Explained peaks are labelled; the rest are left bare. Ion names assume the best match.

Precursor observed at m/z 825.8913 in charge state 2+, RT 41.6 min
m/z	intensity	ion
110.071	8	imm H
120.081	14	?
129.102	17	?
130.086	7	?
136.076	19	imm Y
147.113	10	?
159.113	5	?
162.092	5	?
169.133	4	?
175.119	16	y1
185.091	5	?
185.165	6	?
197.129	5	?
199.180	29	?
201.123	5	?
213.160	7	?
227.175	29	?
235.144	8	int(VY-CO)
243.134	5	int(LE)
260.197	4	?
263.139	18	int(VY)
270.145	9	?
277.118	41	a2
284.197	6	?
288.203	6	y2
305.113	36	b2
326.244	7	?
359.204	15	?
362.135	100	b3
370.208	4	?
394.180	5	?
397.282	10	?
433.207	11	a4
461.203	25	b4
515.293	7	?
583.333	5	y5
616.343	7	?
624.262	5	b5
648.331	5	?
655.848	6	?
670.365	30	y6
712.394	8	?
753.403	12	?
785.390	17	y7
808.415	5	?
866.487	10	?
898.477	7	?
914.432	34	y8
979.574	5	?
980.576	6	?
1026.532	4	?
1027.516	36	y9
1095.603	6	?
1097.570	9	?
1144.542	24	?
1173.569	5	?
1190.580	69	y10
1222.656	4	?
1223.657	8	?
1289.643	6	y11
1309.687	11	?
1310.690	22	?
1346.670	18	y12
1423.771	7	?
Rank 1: [+26.0157]-DYGVYLEDSGHTLR 0.85
Mods: an acetaldehyde adduct on the N-terminus | Cleavages seen: 10 of 13 | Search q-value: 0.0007 | Protein match: Peroxiredoxin-4 (PRDX4, Q13162) | Protein positions: 187-200 | Protein's organism: Homo sapiens | Order not fixed by the main ion series: D1-Y2, G10-T12

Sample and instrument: Taxonomy: Homo sapiens. Tissue or cells lysed in urea/thiourea/CHAPS buffer, sequential ultrafiltration (30, 10, 3 kDa); 3–10 kDa and <3 kDa fractions trypsin digested; nano C18 LC, data-dependent MS/MS on Orbitrap, Mascot search against ORF library. Experimental condition: extract: 3-10 kDa ultrafiltration fraction. The protease used was trypsin. How were the spectra acquired? On Orbitrap Fusion Lumos, using HCD.